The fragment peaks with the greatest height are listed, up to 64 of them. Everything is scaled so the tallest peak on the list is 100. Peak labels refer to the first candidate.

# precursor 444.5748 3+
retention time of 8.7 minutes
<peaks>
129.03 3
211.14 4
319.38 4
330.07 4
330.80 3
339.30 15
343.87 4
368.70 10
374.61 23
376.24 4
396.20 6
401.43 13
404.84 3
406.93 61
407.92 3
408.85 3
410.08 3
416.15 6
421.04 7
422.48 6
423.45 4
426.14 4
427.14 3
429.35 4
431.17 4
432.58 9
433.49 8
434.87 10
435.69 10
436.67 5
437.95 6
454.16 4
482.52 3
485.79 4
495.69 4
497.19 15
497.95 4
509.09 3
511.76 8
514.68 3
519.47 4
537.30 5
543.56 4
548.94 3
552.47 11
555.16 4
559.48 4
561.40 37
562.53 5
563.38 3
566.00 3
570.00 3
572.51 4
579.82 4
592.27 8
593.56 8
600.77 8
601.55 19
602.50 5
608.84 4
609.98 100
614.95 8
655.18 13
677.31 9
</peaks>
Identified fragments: 609.98 y10++; 406.93 y10+++; 561.40 y9++; 374.61 y9+++; 339.30 y5++ or b3; 497.19 y8++; 655.18 b6; 552.47 y9-H2O++; 677.31 y5; 600.77 y10-H2O++; 454.16 b4; 211.14 b2
Leading candidate: LPKDSNPNRYK
ID confidence: near certain
Monoisotopic mass: 1330.6993 Da
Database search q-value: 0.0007
Protein: Small ribosomal subunit protein uS14 (rpsN, A0A2T5IQ22)
Protein's organism: Trichococcus patagoniensis
Measured neutral mass: 1330.703 Da
Order taken from the database: S5-N6, P7-K11

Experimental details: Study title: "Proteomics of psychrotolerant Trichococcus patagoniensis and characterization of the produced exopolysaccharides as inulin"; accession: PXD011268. Species sampled: Trichococcus patagoniensis. Protein cleavage by trypsin. The measurements used LTQ Orbitrap as the mass spectrometer and CID for fragmentation. Fragment m/z values are accurate only to about 0.5.